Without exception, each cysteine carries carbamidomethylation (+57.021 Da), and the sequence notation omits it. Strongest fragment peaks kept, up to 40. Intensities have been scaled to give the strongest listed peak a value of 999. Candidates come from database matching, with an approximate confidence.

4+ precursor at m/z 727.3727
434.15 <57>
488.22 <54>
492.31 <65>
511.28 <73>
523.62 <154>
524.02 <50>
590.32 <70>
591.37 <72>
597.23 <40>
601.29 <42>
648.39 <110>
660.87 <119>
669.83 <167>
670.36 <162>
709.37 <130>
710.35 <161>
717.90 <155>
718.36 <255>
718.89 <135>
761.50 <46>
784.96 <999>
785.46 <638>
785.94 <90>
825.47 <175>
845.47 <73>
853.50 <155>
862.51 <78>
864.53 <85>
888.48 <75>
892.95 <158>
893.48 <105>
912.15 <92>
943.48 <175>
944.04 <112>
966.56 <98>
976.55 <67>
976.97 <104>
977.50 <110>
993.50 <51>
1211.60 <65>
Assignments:
434.15  y4
590.32  y6
718.36  y7
888.48  y9
784.96  y15++
523.62  y15+++
892.95  y17++
943.48  y18++
511.28  b9++
669.83  b12++
825.47  b23+++
709.37  b13-H2O++
Best hit: DKIPSFSFVTSEPYIGHLGIQGVGDSR 90%
PTMs: none; Molecular formula: C131H200N34O41; Monoisotopic mass: 2905.4610 Da; Mass error: +0.2 ppm; Explained intensity: 44%; Bonds covered: 7 of 26; Taxon: Acidithiobacillus caldus; Order not shown by the fragments: D1-V9, S11-E12, P13-L18, G19-I20, G22-V23, G24-R27

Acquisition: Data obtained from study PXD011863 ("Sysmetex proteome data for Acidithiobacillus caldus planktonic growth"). The sample is from Acidithiobacillus caldus. Sample details: material: planktonic cells. Peptides were produced with trypsin as the protease. Analysis was carried out on LTQ Orbitrap Elite. Fragment tolerance: 0.5 m/z.